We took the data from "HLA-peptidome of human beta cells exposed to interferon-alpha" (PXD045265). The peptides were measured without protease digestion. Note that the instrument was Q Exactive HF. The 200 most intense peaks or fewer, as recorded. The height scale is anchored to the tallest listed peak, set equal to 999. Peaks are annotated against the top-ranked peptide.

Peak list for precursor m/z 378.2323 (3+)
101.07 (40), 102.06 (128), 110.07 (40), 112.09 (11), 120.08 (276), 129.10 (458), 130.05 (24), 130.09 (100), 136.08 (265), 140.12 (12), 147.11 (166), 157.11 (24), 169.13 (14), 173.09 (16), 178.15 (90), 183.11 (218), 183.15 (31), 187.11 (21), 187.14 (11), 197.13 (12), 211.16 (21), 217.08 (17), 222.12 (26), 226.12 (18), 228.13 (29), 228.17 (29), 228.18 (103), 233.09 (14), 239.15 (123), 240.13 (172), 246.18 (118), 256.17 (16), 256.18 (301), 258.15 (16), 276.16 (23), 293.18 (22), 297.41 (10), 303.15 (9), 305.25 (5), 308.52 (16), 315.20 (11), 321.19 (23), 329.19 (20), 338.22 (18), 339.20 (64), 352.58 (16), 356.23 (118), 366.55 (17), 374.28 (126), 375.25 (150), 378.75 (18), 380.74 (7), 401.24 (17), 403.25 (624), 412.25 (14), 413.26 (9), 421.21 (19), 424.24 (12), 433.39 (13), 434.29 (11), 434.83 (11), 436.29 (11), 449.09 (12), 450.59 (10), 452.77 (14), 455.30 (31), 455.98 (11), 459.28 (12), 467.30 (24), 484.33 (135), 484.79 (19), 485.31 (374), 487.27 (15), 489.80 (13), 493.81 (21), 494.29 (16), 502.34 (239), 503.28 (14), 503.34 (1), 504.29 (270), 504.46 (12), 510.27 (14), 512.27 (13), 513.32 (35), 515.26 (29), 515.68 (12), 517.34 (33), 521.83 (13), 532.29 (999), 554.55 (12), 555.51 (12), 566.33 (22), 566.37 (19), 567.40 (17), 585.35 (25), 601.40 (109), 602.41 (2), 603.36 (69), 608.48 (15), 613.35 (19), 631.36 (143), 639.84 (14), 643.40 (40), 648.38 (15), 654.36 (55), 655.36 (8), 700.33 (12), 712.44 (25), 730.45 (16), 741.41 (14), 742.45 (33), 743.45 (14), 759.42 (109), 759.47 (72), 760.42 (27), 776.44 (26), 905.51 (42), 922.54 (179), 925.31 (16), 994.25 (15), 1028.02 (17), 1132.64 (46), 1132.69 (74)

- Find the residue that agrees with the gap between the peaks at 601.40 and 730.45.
  A difference of 129.05 is observed; it matches glutamate (E), residue mass 129.04.

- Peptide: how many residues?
  Residues: 9.

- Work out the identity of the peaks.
  immonium Q: 101.07
immonium E: 102.06
immonium R-NH3: 112.09
b2-NH3²⁺: 120.08
y1-H2O: 129.10
y1-NH3: 130.09
y1: 147.11
int(VQ): 228.13
y2-H2O: 228.17
a2: 228.18
b2-NH3: 239.15
y2: 246.18
b2: 256.18
y7³⁺: 293.18
int(VQK): 356.23
y3: 374.28
a3: 375.25
b3: 403.25
int(VQKV): 455.30
y4-H2O: 484.33
b8-H2O²⁺: 484.79
y4-NH3: 485.31
y4: 502.34
y4 isotope: 503.34
a4: 504.29
b4-NH3: 515.26
b4: 532.29
y5: 601.40
y5 isotope: 602.41
a5: 603.36
b5-H2O: 613.35
b5: 631.36
y6-H2O: 712.44
y6: 730.45
b6-H2O: 741.41
b6: 759.42
b6 isotope: 760.42
precursor: 1132.69

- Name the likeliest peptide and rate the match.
  - RVFEVQKVK (99%)